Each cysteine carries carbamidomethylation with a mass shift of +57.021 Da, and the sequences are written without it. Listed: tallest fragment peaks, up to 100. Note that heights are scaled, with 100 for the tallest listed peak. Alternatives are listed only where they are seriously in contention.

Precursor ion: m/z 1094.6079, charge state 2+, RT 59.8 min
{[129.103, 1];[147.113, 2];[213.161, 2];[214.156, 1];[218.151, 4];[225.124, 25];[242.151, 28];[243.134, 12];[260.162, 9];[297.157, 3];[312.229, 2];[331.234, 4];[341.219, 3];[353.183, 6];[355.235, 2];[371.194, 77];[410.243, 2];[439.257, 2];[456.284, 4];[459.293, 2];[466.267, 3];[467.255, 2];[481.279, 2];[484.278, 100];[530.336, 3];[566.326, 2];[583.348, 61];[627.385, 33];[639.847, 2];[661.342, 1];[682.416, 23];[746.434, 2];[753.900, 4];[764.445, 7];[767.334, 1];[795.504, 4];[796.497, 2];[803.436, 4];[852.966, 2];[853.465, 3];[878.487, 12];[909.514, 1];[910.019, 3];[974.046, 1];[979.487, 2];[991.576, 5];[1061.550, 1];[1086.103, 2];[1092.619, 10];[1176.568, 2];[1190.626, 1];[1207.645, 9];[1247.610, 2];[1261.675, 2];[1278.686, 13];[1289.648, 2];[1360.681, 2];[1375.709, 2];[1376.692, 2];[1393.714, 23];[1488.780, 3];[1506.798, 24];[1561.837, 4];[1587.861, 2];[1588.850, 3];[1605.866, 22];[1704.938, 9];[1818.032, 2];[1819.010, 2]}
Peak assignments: y1-H2O 129.103, y1 147.113, int(LV) 213.161, int(LQ-CO) 214.156, y2 218.151, b2-H2O 225.124, int(LQ) 242.151, b2 243.134, int(PAQ) 297.157, int(LVV) 312.229, y3 331.234, int(QLV) 341.219, b3-H2O 353.183, int(LQL) 355.235, b3 371.194, int(PAQL) 410.243, a4 456.284, y4 459.293, b4-H2O 466.267, b4-NH3 467.255, int(PAQLA) 481.279, b4 484.278, y5 530.336, b5-NH3 566.326, b5 583.348, y6 627.385, y12^2 639.847, b6 682.416, y14^2 753.900, y7 764.445, b7 795.504, y15^2 803.436, y16^2 852.966, y16^2 M+1 853.465, y8 878.487, y17^2 909.514, y9 991.576, precursor-NH3^2 1086.103, y10 1092.619, y11-NH3 1190.626, y11 1207.645, y12 1278.686, y13-H2O 1375.709, y13-NH3 1376.692, y13 1393.714, y14-H2O 1488.780, y14 1506.798, b14 1561.837, y15-H2O 1587.861, y15-NH3 1588.850, y15 1605.866, y16 1704.938, y17 1818.032
Peptide: (ac)-SLQLVVLDADTINHPAQLAK
Conf.: 99%
Mods: acetylation on the N-terminus
Elemental formula: C97H162N26O31
Theoretical neutral mass: 2187.1899 Da
Matched intensity: 94%
Backbone bonds with an ion: 18 of 19
From protein: Voltage-dependent L-type calcium channel subunit beta-3 (CACNB3, P54284)
Protein positions: 263-282
Observed mass: 2187.201 Da
Order not fixed by the main ion series: S1-L2

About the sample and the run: The sample was taken from Homo sapiens. Cleavage enzyme: trypsin. The fragments were produced by HCD.